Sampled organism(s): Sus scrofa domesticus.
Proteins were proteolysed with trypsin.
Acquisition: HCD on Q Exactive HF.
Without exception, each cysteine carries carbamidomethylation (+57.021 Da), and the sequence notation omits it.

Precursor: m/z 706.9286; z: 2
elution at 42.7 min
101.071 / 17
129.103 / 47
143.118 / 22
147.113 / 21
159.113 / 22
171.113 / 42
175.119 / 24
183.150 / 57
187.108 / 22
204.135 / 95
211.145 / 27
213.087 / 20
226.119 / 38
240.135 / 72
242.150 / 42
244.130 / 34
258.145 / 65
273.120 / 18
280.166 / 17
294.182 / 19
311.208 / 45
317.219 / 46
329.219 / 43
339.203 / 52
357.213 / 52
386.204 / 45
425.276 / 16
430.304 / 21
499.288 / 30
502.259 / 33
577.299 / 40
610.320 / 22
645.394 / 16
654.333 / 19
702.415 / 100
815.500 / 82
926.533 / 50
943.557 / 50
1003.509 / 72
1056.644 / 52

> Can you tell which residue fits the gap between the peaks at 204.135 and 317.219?
Observed 113.084, residue mass 113.084, matched to leucine or isoleucine (L/I).

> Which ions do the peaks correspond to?
y1 +K 147.113, y2 +G 204.135, y3 +I 317.219, y4 +L 430.304, y6 +SQ 645.394, y7 +G 702.415, y8 +L 815.500, y9 +Q 943.557, y10 +L 1056.644, b2 +IG 171.113, b3 +S 258.145, b4 +V 357.213, y1-H2O 129.103, y2-NH3 187.108, y9-NH3 926.533, b3-H2O 240.135, b4-H2O 339.203, a2 143.118, a4 329.219, int GSV-H2O 226.119, int LQ 242.150, int GSV 244.130, int GSQ 273.120, int QLGS 386.204, imm. Q 101.071

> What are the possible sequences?
IGSVLQLGSQLIGK 0.99

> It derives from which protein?
Dystrophin (DMD, Q5GN48), residues 392 to 405 (shared; other genes: 13).

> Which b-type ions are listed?
b2, b3 and b4.